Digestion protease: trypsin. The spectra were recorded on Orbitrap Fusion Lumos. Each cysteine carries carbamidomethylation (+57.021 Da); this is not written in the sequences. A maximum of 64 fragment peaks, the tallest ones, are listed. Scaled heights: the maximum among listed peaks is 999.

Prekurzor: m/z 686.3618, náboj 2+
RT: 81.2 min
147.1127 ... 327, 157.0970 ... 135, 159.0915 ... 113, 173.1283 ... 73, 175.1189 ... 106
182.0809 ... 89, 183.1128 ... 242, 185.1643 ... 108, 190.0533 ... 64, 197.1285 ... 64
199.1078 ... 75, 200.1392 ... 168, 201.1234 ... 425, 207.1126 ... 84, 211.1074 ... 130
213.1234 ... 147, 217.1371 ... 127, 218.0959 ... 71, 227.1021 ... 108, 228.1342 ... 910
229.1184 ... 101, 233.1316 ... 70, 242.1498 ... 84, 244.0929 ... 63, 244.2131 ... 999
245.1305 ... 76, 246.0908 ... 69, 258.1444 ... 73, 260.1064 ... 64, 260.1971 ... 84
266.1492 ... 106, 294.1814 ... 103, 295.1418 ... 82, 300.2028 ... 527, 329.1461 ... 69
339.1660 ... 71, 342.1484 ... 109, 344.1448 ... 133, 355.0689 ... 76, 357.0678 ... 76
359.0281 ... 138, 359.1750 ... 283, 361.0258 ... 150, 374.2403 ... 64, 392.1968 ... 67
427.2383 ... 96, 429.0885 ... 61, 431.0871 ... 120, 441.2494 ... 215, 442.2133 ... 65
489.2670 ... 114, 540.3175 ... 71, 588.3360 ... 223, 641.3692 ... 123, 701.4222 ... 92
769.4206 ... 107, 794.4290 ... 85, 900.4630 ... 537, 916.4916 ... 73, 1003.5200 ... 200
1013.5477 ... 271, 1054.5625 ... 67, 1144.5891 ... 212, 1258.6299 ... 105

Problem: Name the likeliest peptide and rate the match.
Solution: INMIMQTVFFK
Estimated probability: 0.99

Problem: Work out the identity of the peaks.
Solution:
| m/z | ion |
|---|---|
| 147.1127 | y(1) |
| 294.1814 | y(2) |
| 441.2494 | y(3) |
| 540.3175 | y(4) |
| 641.3692 | y(5) |
| 769.4206 | y(6) |
| 900.4630 | y(7) |
| 1013.5477 | y(8) |
| 1144.5891 | y(9) |
| 1258.6299 | y(10) |
| 228.1342 | b(2) |
| 359.1750 | b(3) |
| 211.1074 | b(2)-NH3 |
| 342.1484 | b(3)-NH3 |
| 200.1392 | a(2) |

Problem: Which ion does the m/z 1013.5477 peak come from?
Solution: Assignment for m/z 1013.5477: y(8), i.e. the last 8 residues (IMQTVFFK), charge 1+.

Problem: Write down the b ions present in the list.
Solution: b2 and b3.

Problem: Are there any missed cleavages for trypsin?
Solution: No missed cleavages.

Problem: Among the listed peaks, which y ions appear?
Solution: y1, y2, y3, y4, y5, y6, y7, y8, y9 and y10.